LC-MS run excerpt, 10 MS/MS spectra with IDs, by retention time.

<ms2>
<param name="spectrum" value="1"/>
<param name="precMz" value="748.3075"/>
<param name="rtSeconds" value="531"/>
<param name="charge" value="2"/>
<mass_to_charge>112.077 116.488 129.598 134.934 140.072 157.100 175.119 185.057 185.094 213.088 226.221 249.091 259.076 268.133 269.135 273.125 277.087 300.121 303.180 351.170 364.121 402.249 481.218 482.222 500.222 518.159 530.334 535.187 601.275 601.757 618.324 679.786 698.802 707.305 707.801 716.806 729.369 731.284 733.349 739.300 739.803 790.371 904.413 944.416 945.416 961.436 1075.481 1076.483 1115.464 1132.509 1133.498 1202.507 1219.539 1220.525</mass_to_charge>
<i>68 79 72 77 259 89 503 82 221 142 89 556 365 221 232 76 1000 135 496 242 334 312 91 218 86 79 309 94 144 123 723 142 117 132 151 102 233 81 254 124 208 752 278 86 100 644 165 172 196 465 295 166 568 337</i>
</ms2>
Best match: M[+15.9949]ESGNGNGDSEVQR 99%
Molecular formula: C55H90N20O27S
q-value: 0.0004
Neutral mass: 1494.600 Da
Order not fixed by the main ion series: M1-E2, S10-E11
What each peak is:
175.119 → y1+
213.088 → b2-CH4SO+
249.091 → a2+
259.076 → b2-H2O+
277.087 → b2+
300.121 → b3-CH4SO+
303.180 → y2+
364.121 → b3+
402.249 → y3+
481.218 → y9++
518.159 → b5-NH3+
535.187 → b5+
601.275 → y12-H2O++
601.757 → y12-NH3++
618.324 → y5+
733.349 → y6+
739.300 → p-H2O++
739.803 → p-NH3++
790.371 → y7+
904.413 → y8+
944.416 → y9-NH3+
945.416 → y9-NH3+ isotope
961.436 → y9+
1075.481 → y10+
1076.483 → y10+ isotope
1115.464 → y11-NH3+
1132.509 → y11+
1202.507 → y12-NH3+
1219.539 → y12+

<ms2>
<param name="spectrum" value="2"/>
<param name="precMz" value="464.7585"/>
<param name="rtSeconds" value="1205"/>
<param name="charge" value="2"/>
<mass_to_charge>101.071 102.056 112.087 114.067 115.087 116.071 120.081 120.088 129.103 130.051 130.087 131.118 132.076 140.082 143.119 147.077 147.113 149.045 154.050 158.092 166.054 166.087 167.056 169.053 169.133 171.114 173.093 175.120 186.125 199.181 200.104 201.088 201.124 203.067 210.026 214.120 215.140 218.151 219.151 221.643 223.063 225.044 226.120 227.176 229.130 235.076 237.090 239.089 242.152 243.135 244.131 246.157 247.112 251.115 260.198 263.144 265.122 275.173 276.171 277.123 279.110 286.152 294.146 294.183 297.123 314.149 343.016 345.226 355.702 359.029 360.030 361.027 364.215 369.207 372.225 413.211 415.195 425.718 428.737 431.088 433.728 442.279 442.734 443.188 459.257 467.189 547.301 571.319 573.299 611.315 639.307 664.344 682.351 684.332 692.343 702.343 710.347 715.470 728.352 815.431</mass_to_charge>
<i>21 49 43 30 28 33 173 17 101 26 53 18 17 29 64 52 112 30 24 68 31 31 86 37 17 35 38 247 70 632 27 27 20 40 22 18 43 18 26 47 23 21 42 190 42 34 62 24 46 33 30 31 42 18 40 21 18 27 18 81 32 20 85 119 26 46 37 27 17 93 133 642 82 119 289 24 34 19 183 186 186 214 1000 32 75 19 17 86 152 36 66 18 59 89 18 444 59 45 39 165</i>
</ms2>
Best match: LLENSPGAK 99%
Molecular formula: C40H69N11O14
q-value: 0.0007
Neutral mass: 927.502 Da
Order not fixed by the main ion series: none
What each peak is:
102.056 → imm(E)
129.103 → y1-H2O+
130.087 → y1-NH3+
147.113 → y1+
199.181 → a2+
201.124 → y2-NH3+
218.151 → y2+
226.120 → internal PGA
227.176 → b2+
275.173 → y3+
372.225 → y4+
459.257 → y5+
573.299 → y6+
684.332 → y7-H2O+
702.343 → y7+
815.431 → y8+

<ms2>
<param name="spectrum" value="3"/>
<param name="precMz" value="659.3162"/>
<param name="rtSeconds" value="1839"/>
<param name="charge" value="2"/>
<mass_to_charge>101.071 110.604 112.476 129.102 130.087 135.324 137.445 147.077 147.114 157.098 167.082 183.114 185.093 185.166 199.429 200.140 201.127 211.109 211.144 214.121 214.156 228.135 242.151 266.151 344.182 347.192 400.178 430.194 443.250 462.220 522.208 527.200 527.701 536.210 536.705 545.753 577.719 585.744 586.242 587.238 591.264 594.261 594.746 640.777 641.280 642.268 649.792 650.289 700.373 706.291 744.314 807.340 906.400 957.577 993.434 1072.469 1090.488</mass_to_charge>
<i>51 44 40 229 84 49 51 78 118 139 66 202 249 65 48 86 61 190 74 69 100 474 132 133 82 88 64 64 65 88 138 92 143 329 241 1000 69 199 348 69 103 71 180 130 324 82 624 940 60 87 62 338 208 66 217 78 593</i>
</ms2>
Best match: INPSVTDEDAEK 90%
Molecular formula: C54H88N14O24
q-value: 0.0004
Neutral mass: 1316.618 Da
Order not fixed by the main ion series: I1-N2, A10-E11
What each peak is:
129.102 → y1-H2O+
130.087 → y1-NH3+
147.114 → y1+
200.140 → a2+
211.109 → b2-NH3+
228.135 → b2+
347.192 → y3+
462.220 → y4+
545.753 → y10++
591.264 → y5+
594.261 → y11-NH3++
706.291 → y6+
807.340 → y7+
906.400 → y8+
993.434 → y9+
1072.469 → y10-H2O+
1090.488 → y10+

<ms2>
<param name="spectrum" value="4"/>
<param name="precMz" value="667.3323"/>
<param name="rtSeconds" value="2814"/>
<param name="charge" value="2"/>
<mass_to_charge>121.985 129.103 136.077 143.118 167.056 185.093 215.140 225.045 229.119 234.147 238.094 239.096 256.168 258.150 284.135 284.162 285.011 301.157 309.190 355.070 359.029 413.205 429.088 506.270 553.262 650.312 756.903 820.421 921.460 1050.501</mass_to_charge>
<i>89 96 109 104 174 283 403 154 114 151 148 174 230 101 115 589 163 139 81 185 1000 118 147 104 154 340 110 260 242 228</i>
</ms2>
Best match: [+42.0106]-AAVETGLGSSGQSK 90%
Molecular formula: C54H92N16O23
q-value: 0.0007
Neutral mass: 1332.650 Da
Order not fixed by the main ion series: A1-A2, G6-L7, G8-Q12, S13-K14
What each peak is:
129.103 → y1-H2O+
185.093 → b2+
229.119 → internal VE
234.147 → y2+
256.168 → a3+
284.162 → b3+
413.205 → b4+
553.262 → b6-H2O+
650.312 → y7+
820.421 → y9+
921.460 → y10+
1050.501 → y11+

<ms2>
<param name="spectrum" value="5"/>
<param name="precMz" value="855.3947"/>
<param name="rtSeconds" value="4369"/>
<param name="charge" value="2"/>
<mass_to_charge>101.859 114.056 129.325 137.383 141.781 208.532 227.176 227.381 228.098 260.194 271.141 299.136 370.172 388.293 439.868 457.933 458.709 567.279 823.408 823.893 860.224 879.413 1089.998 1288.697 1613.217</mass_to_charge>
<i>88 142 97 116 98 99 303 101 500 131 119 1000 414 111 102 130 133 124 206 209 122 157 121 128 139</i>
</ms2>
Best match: [+42.0106]-ANAASGM[+15.9949]AVSDEC[+57.0215]KLK 90%
Molecular formula: C68H116N20O27S2
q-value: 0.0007
Neutral mass: 1708.775 Da
Order not fixed by the main ion series: S5-V9, S10-C13, L15-K16
What each peak is:
114.056 → b1+
228.098 → b2+
260.194 → y2+
271.141 → a3+
299.136 → b3+
370.172 → b4+
388.293 → y3+
879.413 → y7+

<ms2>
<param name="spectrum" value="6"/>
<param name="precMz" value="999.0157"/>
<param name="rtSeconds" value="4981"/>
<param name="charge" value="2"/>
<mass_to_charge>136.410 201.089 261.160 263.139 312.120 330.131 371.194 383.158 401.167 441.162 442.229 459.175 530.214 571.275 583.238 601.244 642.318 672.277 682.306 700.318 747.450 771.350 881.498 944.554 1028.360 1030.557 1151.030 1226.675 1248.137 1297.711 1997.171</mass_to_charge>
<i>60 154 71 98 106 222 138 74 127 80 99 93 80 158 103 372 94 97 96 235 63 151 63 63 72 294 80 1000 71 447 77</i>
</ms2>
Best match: EAEEAAVAPVPGETTVVTAR 90%
Molecular formula: C85H141N23O32
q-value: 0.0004
Neutral mass: 1996.017 Da
Order not fixed by the main ion series: E1-A2, P9-V10, P11-E13, T14-R20
What each peak is:
201.089 → b2+
312.120 → b3-H2O+
330.131 → b3+
371.194 → internal EAAV
401.167 → internal AEEA
441.162 → b4-H2O+
459.175 → b4+
530.214 → b5+
583.238 → b6-H2O+
601.244 → b6+
682.306 → b7-H2O+
700.318 → b7+
747.450 → y7+
771.350 → b8+
1030.557 → y10+
1226.675 → y12+
1297.711 → y13+

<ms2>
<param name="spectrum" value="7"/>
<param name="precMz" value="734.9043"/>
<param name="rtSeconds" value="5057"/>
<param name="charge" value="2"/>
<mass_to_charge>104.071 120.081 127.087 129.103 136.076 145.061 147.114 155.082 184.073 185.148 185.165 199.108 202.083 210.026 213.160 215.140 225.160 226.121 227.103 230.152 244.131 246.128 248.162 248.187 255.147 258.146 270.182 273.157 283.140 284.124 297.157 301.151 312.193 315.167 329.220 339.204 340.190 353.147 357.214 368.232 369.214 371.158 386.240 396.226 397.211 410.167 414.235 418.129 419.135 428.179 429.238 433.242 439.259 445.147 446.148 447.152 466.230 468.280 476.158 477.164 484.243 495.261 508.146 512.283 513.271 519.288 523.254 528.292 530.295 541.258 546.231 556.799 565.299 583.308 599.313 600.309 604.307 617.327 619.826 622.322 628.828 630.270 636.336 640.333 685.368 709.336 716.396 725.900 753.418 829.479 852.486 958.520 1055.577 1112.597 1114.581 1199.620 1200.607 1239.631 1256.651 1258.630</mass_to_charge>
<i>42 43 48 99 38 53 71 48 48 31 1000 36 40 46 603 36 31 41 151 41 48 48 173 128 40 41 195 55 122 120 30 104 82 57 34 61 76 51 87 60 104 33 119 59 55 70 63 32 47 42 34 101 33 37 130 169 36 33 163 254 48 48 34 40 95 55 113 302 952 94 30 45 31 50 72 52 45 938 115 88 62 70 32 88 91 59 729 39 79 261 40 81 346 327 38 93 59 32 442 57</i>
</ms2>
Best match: VLGSGPEIVSPGQTK 99%
Molecular formula: C64H109N17O22
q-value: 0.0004
Neutral mass: 1467.794 Da
Order not fixed by the main ion series: G12-Q13
What each peak is:
127.087 → internal GP-CO
129.103 → y1-H2O+
145.061 → internal GS
147.114 → y1+
155.082 → internal GP
184.073 → internal GSG-H2O
185.165 → a2+
199.108 → internal PE-CO
202.083 → internal GSG
213.160 → b2+
227.103 → internal PE
230.152 → y2-H2O+
248.162 → y2+
258.146 → internal LGS
270.182 → b3+
283.140 → internal PGQ
284.124 → internal GPE
315.167 → internal LGSG
329.220 → a4+
339.204 → b4-H2O+
340.190 → internal PEI
357.214 → b4+
371.158 → internal SGPE
386.240 → a5+
396.226 → b5-H2O+
397.211 → internal GPEI
414.235 → b5+
429.238 → internal EIVS
433.242 → y4+
439.259 → internal PEIV
512.283 → y5-H2O+
513.271 → y5-NH3+
519.288 → y10-H2O++
528.292 → y10++
530.295 → y5+
556.799 → y11++
599.313 → y6-H2O+
617.327 → y6+
619.826 → y13-H2O++
622.322 → b7-H2O+
628.828 → y13++
640.333 → b7+
685.368 → y14++
716.396 → y7+
725.900 → p-H2O++
753.418 → b8+
829.479 → y8+
852.486 → b9+
958.520 → y9+
1055.577 → y10+
1112.597 → y11+
1199.620 → y12+
1239.631 → y13-NH3+
1256.651 → y13+

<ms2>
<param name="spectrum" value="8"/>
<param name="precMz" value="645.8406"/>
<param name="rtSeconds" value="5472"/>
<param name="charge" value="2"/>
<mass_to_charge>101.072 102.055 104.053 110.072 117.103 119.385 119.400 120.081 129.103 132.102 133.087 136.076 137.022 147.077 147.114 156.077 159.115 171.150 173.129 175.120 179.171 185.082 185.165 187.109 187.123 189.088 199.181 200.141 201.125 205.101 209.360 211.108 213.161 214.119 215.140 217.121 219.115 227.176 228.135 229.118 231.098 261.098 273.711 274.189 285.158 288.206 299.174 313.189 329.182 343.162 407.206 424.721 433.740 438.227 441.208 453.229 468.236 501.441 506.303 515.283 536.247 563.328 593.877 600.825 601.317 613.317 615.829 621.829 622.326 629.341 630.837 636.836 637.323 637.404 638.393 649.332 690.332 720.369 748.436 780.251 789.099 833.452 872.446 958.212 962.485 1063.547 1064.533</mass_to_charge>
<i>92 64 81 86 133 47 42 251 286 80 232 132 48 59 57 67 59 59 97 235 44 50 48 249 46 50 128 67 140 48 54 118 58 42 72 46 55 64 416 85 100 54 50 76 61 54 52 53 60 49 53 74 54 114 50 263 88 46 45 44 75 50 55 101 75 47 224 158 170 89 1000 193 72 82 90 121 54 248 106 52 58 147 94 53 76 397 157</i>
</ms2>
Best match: VQTEIAIETMR 99%
Molecular formula: C54H95N15O19S
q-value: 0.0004
Neutral mass: 1289.667 Da
Order not fixed by the main ion series: V1-Q2, T9-M10
What each peak is:
101.072 → imm(Q)
102.055 → imm(E)
104.053 → imm(M)
175.120 → y1+
200.141 → a2+
211.108 → b2-NH3+
228.135 → b2+
329.182 → b3+
407.206 → y3+
536.247 → y4+
636.836 → p-H2O++
637.323 → p-NH3++
649.332 → y5+
720.369 → y6+
833.452 → y7+
962.485 → y8+
1063.547 → y9+

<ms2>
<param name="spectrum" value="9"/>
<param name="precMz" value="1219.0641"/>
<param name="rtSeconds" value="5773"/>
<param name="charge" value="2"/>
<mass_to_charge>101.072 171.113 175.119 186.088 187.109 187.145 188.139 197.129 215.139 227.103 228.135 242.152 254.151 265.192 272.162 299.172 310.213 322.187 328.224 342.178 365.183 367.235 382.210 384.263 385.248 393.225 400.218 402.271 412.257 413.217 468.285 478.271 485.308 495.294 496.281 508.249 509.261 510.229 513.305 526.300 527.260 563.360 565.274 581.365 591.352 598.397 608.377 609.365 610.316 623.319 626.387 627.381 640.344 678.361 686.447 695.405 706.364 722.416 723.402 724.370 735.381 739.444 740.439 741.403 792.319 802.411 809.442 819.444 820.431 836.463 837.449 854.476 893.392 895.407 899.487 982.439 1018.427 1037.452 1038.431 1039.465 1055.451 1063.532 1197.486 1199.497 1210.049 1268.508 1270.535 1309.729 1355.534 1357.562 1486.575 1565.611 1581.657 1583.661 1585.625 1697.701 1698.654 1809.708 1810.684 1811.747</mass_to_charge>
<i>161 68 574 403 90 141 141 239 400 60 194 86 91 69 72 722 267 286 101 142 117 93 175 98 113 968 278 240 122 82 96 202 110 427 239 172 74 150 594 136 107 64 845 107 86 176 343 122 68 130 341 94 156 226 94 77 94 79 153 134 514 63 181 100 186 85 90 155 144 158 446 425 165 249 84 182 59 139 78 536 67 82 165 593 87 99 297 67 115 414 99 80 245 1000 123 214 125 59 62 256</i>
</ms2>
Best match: LTLGQINNPESAC[+57.0215]GSC[+57.0215]GLGDAFR 99%
Molecular formula: C100H161N31O36S2
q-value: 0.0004
Neutral mass: 2436.114 Da
Order not fixed by the main ion series: L1-T2, P9-E10
What each peak is:
101.072 → imm(Q)
171.113 → internal LG
175.119 → y1+
186.088 → internal GQ
187.145 → a2+
197.129 → b2-H2O+
215.139 → b2+
227.103 → internal PE
228.135 → internal IN
242.152 → internal QI
254.151 → internal TLG-H2O
272.162 → internal TLG
299.172 → internal LGQ
310.213 → b3-H2O+
322.187 → y2+
328.224 → b3+
342.178 → internal INN
367.235 → b4-H2O+
385.248 → b4+
393.225 → y3+
400.218 → internal TLGQ
412.257 → internal LGQI
413.217 → internal GQIN
485.308 → a5+
495.294 → b5-H2O+
496.281 → b5-NH3+
508.249 → y4+
513.305 → b5+
565.274 → y5+
598.397 → a6+
608.377 → b6-H2O+
609.365 → b6-NH3+
626.387 → b6+
678.361 → y6+
722.416 → b7-H2O+
723.402 → b7-NH3+
735.381 → y7+
740.439 → b7+
836.463 → b8-H2O+
837.449 → b8-NH3+
854.476 → b8+
895.407 → y8+
982.439 → y9+
1018.427 → y19-NH3++
1039.465 → y10+
1055.451 → y20++
1063.532 → b10-NH3+
1199.497 → y11+
1210.049 → p-H2O++
1270.535 → y12+
1357.562 → y13+
1583.661 → y15+
1697.701 → y16+
1811.747 → y17+

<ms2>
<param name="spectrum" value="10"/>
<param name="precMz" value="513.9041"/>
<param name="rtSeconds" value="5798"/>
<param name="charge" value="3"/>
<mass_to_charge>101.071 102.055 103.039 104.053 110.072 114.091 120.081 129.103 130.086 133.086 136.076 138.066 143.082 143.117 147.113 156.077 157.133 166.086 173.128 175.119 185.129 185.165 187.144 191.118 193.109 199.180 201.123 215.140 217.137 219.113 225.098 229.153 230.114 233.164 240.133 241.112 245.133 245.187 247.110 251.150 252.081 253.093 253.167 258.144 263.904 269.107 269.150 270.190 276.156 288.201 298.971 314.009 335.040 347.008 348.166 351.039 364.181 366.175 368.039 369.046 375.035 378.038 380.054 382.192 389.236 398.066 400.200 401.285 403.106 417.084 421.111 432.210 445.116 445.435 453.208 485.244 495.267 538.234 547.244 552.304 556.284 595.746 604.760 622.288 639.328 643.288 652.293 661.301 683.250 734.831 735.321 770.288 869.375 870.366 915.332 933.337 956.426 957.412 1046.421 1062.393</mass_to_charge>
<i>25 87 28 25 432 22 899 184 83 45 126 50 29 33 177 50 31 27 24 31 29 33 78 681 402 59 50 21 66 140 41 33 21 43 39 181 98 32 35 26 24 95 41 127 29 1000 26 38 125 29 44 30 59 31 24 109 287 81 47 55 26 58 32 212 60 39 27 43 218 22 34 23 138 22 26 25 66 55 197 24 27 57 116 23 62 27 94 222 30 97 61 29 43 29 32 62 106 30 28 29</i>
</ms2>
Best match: AFLDHSDDSYIEK 99%
Molecular formula: C68H98N16O25
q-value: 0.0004
Neutral mass: 1538.690 Da
Order not fixed by the main ion series: S6-D8
What each peak is:
102.055 → imm(E)
110.072 → imm(H)
120.081 → imm(F)
129.103 → y1-H2O+
130.086 → y1-NH3+
136.076 → imm(Y)
147.113 → y1+
191.118 → a2+
219.113 → b2+
225.098 → internal HS
253.093 → internal DH
258.144 → y2-H2O+
276.156 → y2+
366.175 → internal LDH
389.236 → y3+
453.208 → internal LDHS
538.234 → y9-H2O++
547.244 → y9++
552.304 → y4+
595.746 → y10-H2O++
604.760 → y10++
639.328 → y5+
652.293 → y11-H2O++
661.301 → y11++
734.831 → y12++
956.426 → y8+

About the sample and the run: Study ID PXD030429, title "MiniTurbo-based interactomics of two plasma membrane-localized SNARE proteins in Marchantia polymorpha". Sample source (organism): Marchantia polymorpha. Enzyme used for proteolysis: trypsin. Peptides were fragmented with HCD and the spectra were recorded on Q Exactive.